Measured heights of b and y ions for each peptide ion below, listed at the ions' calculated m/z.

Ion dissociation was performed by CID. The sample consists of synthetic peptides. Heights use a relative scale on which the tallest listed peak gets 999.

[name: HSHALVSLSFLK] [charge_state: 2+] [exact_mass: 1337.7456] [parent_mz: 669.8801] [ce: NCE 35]
peak_mz	RelativeIntensity	annotation
225.098	339	b2
260.197	33	y2
323.177	4	b6++
347.710	10	y6++
362.157	49	b3
366.693	8	b7++
397.245	22	y7++
407.265	114	y3
423.235	41	b8++
433.194	125	b4
489.305	41	y9++
494.297	199	y4
540.285	101	b10++
546.278	195	b5
557.835	895	y10++
596.827	189	b11++
601.351	688	y11++
607.381	171	y5
645.347	335	b6
694.413	395	y6
732.379	156	b7
793.482	352	y7
845.463	102	b8
906.566	449	y8
932.495	64	b9
977.603	598	y9
1079.563	84	b10
1114.662	999	y10
1192.647	134	b11
1201.694	98	y11
//

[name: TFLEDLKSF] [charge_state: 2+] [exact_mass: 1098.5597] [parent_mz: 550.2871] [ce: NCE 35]
peak_mz	RelativeIntensity	annotation
166.086	55	y1
249.123	481	b2
253.118	184	y2
362.207	153	b3
381.213	126	y3
424.232	6	b7++
426.229	123	y7++
467.748	80	b8++
491.250	102	b4
494.297	108	y4
499.763	37	y8++
606.277	62	b5
609.324	233	y5
719.361	136	b6
738.367	429	y6
847.456	162	b7
851.451	999	y7
934.488	141	b8
998.519	8	y8
//

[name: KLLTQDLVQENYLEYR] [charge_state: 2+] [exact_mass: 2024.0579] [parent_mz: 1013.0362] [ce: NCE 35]
peak_mz	RelativeIntensity	annotation
338.182	227	y2
355.270	54	b3
456.282	53	b8++
456.318	53	b4
467.225	126	y3
520.311	5	b9++
557.762	20	y8++
580.309	135	y4
584.377	63	b5
607.296	4	y9++
641.854	5	b11++
699.404	269	b6
721.352	2	y11++
743.372	150	y5
785.381	26	y12++
812.488	159	b7
835.905	10	y13++
844.449	5	b14++
857.415	402	y6
892.447	22	y14++
911.556	382	b8
986.458	446	y7
1039.615	94	b9
1114.516	999	y8
1168.657	123	b10
1213.585	647	y9
1282.700	62	b11
1326.669	605	y10
1441.696	393	y11
1445.763	69	b12
1558.848	87	b13
1569.754	175	y12
1670.802	296	y13
1687.890	134	b14
1783.886	100	y14
1850.953	34	b15
1896.970	30	y15
//

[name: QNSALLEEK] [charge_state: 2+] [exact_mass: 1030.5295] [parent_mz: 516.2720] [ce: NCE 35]
peak_mz	RelativeIntensity	annotation
147.113	15	y1
243.109	202	b2
276.155	542	y2
316.187	14	y5++
330.141	45	b3
395.221	99	y7++
401.178	39	b4
405.198	947	y3
452.243	46	y8++
514.262	1	b5
518.282	33	y4
627.346	49	b6
631.366	999	y5
702.403	290	y6
756.389	104	b7
789.435	655	y7
885.431	39	b8
903.478	59	y8
//

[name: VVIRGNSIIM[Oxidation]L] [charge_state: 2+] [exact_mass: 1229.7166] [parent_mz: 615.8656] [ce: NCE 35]
peak_mz	RelativeIntensity	annotation
199.144	17	b2
263.179	1	b5++
279.137	355	y2
312.228	8	b3
320.200	1	b6++
363.716	1	b7++
392.221	335	y3
420.259	15	b8++
460.255	3	y8++
468.329	119	b4
476.801	96	b9++
505.305	53	y4
516.797	71	y9++
525.351	11	b5
550.318	999	b10++
566.331	11	y10++
592.337	69	y5
639.394	76	b6
706.380	7	y6
726.426	86	b7
763.402	52	y7
839.510	539	b8
919.503	38	y8
952.594	774	b9
1032.587	70	y9
1099.629	25	b10
1131.655	1	y10
//

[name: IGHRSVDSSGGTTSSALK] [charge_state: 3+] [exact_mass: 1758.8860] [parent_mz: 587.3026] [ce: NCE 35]
peak_mz	RelativeIntensity	annotation
171.113	16	b2
253.153	18	y5++
260.197	51	y2
276.156	26	b5++
308.172	41	b3
325.690	192	b6++
331.234	71	y3
354.200	26	y7++
383.204	694	b7++
411.222	18	y9++
418.266	261	y4
426.720	332	b8++
454.738	74	y10++
464.273	81	b4
470.236	684	b9++
498.254	81	y11++
498.746	999	b10++
505.298	294	y5
527.257	360	b11++
551.305	297	b5
555.767	439	y12++
605.302	51	y13++
606.346	466	y6
628.305	180	b13++
648.818	32	y14++
650.373	108	b6
671.821	200	b14++
707.393	236	y7
715.337	108	b15++
726.868	142	y15++
750.856	156	b16++
764.415	508	y8
765.400	423	b7
795.398	197	y16++
807.398	429	b17++
821.436	856	y9
823.908	482	y17++
852.432	147	b8
908.468	207	y10
939.464	79	b9
995.500	418	y11
996.486	214	b10
1053.507	30	b11
1110.527	79	y12
1154.555	5	b12
//

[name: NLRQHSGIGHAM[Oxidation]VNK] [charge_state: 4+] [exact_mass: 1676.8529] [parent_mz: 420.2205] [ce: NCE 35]
peak_mz	RelativeIntensity	annotation
131.081	4	y2++
147.113	59	y1
192.621	4	b3++
217.122	6	b5+++
228.134	41	b2
239.123	1	y6+++
246.133	3	b6+++
254.133	15	y4++
258.131	16	y7+++
261.156	38	y2
265.140	2	b7+++
289.652	299	y5++
302.835	111	b8+++
314.832	5	y9+++
325.180	565	b5++
343.843	47	y10+++
358.181	273	y6++
360.224	192	y3
367.528	421	b10+++
368.696	513	b6++
384.235	115	b3
386.692	180	y7++
391.207	246	b11+++
397.207	78	b7++
432.216	20	y12+++
440.219	267	b12+++
443.234	137	y8++
453.749	47	b8++
471.745	485	y9++
473.242	270	b13+++
482.260	141	b9++
484.249	781	y13+++
507.260	233	y4
511.256	754	b14+++
512.294	397	b4
515.261	999	y10++
521.944	137	y14+++
550.789	365	b10++
578.297	280	y5
583.790	22	y11++
586.308	42	b11++
647.820	20	y12++
649.353	63	b5
659.825	59	b12++
709.359	59	b13++
715.356	27	y6
736.385	8	b6
772.377	42	y7
782.412	1	y14++
793.406	3	b7
885.461	5	y8
906.490	6	b8
942.483	1	y9
963.512	11	b9
1029.515	1	y10
//

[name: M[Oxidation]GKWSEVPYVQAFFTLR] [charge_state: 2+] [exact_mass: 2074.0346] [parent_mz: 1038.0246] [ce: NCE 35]
peak_mz	RelativeIntensity	annotation
333.159	15	b3
389.251	8	y3
466.221	2	b8++
491.279	6	y8++
519.238	38	b4
536.319	27	y4
597.287	7	b10++
606.270	17	b5
621.338	2	y10++
661.316	4	b11++
683.388	32	y5
735.313	61	b6
735.393	61	y12++
754.425	60	y6
770.369	144	b13++
834.381	287	b7
843.903	3	b14++
882.483	100	y7
894.427	17	b15++
931.434	9	b8
935.996	101	y15++
964.507	22	y16++
981.552	42	y8
1094.498	20	b9
1144.615	26	y9
1193.566	52	b10
1241.668	999	y10
1321.625	21	b11
1340.736	188	y11
1392.662	15	b12
1469.779	60	y12
1539.730	22	b13
1556.811	129	y13
1686.798	12	b14
1742.890	108	y14
1787.846	3	b15
1870.985	1	y15
1900.930	12	b16
1928.006	1	y16
//